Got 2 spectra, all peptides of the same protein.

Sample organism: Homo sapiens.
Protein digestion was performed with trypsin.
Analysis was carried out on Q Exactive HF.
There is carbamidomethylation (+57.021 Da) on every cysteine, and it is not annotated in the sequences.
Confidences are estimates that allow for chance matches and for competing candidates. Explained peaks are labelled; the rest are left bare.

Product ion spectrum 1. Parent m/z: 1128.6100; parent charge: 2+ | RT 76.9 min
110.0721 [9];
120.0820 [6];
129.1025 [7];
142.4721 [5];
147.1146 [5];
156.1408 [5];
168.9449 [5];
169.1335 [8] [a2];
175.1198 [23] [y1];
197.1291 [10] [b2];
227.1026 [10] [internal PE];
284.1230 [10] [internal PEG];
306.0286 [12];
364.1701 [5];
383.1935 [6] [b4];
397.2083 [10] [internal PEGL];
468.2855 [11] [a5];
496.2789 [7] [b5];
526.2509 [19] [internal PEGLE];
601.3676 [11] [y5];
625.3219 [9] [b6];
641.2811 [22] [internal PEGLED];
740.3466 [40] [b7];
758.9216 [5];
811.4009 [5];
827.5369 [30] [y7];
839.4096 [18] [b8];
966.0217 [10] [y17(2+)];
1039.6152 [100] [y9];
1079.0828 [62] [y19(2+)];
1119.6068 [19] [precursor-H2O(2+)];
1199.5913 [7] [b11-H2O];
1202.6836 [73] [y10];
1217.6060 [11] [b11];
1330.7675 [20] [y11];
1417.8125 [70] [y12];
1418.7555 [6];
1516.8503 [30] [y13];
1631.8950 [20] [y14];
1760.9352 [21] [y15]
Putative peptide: VPEGLEDVSKYPDLIAELLR - almost certain, 99%

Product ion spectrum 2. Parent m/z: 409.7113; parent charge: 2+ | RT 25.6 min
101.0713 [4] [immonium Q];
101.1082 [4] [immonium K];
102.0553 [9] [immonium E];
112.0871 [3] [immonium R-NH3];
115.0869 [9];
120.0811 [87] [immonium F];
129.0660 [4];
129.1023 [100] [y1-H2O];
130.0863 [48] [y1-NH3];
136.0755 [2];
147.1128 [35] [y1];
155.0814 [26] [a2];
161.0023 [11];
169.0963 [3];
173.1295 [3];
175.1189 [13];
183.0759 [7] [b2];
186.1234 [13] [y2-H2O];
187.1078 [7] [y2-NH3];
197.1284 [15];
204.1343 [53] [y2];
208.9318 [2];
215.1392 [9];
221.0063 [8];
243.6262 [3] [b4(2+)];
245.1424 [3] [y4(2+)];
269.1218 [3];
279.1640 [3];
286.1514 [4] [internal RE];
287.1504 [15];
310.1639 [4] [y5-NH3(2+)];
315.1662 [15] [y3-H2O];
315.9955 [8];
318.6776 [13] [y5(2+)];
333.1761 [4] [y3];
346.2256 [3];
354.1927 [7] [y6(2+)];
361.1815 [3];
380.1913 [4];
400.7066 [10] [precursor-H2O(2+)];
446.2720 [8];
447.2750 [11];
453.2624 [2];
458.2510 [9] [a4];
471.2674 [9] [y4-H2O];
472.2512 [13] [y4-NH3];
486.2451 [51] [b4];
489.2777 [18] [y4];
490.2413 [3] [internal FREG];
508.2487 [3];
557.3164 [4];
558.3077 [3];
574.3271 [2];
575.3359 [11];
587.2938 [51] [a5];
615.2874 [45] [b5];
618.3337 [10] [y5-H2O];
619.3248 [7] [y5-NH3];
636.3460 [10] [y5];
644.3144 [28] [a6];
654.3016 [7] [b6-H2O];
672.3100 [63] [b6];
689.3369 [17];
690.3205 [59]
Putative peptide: [Gln->pyro-Glu]-QAFREGK - almost certain, 99%

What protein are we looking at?
Dipeptidase 1 (DPEP1, P16444).

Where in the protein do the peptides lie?
QAFREGK (127-133), VPEGLEDVSKYPDLIAELLR (311-330).

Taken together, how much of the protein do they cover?
In residues: 27 of 411, or 7%.